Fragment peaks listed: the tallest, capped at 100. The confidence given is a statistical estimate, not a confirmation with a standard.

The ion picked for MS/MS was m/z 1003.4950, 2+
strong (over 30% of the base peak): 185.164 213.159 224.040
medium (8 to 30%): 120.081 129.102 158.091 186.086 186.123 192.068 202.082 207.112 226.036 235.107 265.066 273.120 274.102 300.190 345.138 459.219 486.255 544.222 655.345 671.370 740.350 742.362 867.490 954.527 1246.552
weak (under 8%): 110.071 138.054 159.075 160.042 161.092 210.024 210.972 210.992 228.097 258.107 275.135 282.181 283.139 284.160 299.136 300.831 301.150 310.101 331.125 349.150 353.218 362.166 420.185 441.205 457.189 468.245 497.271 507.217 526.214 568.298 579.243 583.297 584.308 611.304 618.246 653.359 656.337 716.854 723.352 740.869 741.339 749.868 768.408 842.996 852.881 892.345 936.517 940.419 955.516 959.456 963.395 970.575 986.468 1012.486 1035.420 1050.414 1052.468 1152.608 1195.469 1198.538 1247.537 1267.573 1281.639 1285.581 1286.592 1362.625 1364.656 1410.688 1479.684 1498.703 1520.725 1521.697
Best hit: LVSADGKPVSPTEESFSNAA (90%)
Molecular formula: C86H136N22O33 | Calculated mass: 2004.9640 Da | Intensity explained: 37% | Bond coverage: 10 of 19 | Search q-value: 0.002 | Specificity: one end was not made by the enzyme
Fragment assignments: immonium F (120.081); y2 (161.092); a2 (185.164); b2 (213.159); y3-NH3 (258.107); int(SNA) (273.120); int(SAD) (274.102); y3 (275.135); b3-H2O (282.181); int(PVS) (284.160); b3 (300.190); int(DGK) (301.150); int(SADG) (331.125); y4-NH3 (345.138); int(FSN) (349.150); b4-H2O (353.218); y4 (362.166); int(FSNA) (420.185); int(PTEE) (457.189); b5-H2O (468.245); b5 (486.255); int(PTEES) (544.222); b12-NH3^2+ (568.298); y6-NH3 (579.243); int(PVSPTE) (611.304); b7-H2O (653.359); b7 (671.370); y14-H2O^2+ (723.352); b15-NH3^2+ (740.869); b9 (867.490); b10-H2O (936.517); b10 (954.527); y10-NH3 (1035.420); b12 (1152.608); y15 (1520.725)

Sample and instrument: Digestion protease: trypsin. Which instrument? Q Exactive HF.